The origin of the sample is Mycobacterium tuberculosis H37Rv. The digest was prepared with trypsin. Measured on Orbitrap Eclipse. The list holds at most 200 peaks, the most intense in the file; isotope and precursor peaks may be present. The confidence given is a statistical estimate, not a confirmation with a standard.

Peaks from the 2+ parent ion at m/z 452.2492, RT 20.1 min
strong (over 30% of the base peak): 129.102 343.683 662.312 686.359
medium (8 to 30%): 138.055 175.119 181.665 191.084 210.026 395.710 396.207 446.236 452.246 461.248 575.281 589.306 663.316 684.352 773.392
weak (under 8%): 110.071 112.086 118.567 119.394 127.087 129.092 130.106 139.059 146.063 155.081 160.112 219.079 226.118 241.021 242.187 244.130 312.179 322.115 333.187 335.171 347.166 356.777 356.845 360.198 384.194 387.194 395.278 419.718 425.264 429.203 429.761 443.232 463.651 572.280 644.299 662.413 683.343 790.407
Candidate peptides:
1. LKSEVGDR (almost certain)
Modified residues: none; Elemental formula: C37H66N12O14; Theoretical neutral mass: 902.4821 Da; Bond coverage: 6 of 7; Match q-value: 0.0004; Protein's organism: Mycobacterium tuberculosis
Assignments: 112.086 (imm(R-NH3)) | 175.119 (y1) | 242.187 (b2) | 347.166 (y3) | 387.194 (y7-NH3 2+) | 395.710 (y7 2+) | 396.207 (y7 2+ 13C) | 429.203 (y4-NH3) | 446.236 (y4) | 452.246 (precursor 2+) | 575.281 (y5) | 644.299 (y6-H2O) | 662.312 (y6) | 663.316 (y6 13C) | 773.392 (y7-NH3) | 790.407 (y7)
Likely also present: MSPQQASR [z=2] - 219.079 (b2) | 333.187 (y3) | 461.248 (y4) | 589.306 (y5) | 686.359 (y6)